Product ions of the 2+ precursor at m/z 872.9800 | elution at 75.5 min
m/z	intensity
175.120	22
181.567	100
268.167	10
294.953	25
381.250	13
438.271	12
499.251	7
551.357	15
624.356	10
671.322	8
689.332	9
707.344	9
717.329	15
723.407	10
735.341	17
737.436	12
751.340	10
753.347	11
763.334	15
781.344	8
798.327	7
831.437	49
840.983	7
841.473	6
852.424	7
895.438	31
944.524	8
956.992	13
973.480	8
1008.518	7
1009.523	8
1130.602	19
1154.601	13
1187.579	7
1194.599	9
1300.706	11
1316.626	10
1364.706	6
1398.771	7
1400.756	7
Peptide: LPK[+42.0106]K[+42.0106]WIPYAELM[+15.9949]R
Assignment confidence: very low, 35%
Other possibilities: anything else, medium, 65%
Neutral mass: 1743.945 Da
Peak identities: y1 +R at 175.12 | y7 at 895.44 | y8 +I at 1008.52 | y9 +W at 1194.60 | y10 +K[+42.0106] at 1364.71 | b3 +LPK[+42.0106] at 381.25 | b4 +K[+42.0106] at 551.36 | b5 +W at 737.44 | y7-CH4SO at 831.44 | y8-CH4SO at 944.52 | y9-CH4SO at 1130.60 | y10-CH4SO at 1300.71 | precursor-CH4SO++ at 840.98 | internal PK[+42.0106]K[+42.0106] at 438.27 | internal PK[+42.0106]K[+42.0106]W at 624.36 | y8 M+1 at 1009.52

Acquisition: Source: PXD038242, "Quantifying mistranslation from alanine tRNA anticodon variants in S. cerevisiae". The biological source of the sample is Saccharomyces cerevisiae. Experimental condition: material: cells; medium: medium lacking leucine and uracil. Enzyme: trypsin. Fragmentation by HCD; spectra measured on Orbitrap Eclipse.